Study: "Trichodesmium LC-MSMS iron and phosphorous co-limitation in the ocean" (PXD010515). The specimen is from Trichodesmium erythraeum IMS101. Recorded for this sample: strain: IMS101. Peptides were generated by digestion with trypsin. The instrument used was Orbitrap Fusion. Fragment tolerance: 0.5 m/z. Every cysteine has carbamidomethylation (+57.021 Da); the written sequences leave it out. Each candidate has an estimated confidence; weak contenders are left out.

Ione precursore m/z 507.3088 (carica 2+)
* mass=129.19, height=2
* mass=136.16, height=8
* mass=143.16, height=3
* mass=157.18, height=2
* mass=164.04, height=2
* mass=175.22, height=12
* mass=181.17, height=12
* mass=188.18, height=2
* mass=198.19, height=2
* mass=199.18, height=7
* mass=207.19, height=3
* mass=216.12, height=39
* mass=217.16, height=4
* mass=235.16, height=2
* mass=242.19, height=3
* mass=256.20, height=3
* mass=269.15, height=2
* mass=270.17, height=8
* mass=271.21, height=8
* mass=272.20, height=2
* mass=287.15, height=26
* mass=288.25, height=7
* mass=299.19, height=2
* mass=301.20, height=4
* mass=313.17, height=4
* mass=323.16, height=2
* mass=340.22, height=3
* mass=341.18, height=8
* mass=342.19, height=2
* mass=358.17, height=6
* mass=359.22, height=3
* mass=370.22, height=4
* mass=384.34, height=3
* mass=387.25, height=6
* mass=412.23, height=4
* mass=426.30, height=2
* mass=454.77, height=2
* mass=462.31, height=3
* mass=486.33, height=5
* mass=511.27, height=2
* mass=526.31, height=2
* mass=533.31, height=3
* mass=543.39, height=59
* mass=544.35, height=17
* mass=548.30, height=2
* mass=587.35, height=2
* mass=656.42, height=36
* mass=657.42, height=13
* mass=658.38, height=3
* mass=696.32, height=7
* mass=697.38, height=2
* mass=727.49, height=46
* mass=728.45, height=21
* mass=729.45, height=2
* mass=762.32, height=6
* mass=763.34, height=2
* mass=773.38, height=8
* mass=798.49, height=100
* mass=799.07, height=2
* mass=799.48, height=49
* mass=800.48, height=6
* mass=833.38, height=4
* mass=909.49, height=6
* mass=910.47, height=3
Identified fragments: y1+ +R 175.22 | y2+ +L 288.25 | y3+ +V 387.25 | y4+ +V 486.33 | y5+ +G 543.39 | y6+ +L 656.42 | y7+ +A 727.49 | y8+ +A 798.49 | b2+ +SQ 216.12 | b3+ +A 287.15 | b4+ +A 358.17 | y3-NH3+ 370.22 | y5-NH3+ 526.31 | y9-NH3+ 909.49 | b2-H2O+ 198.19 | b2-NH3+ 199.18 | b3-H2O+ 269.15 | b4-H2O+ 340.22 | b4-NH3+ 341.18 | b6-NH3+ 511.27 | a2+ 188.18 | y2-H2O+ or b3-NH3+ 270.17 | y5+ isotope 544.35 | y6+ isotope 657.42 | y7+ isotope 728.45 | y9-NH3+ isotope 910.47
Proposed sequence: SQAALGVVLR
Estimated probability: 0.99
Formula: C44H80N14O13
Calculated monoisotopic mass: 1012.6029 Da
Intensity explained: 71%
Backbone bonds with an ion: 8 of 9
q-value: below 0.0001
Organism: Trichodesmium erythraeum
Order not fixed by the main ion series: S1-Q2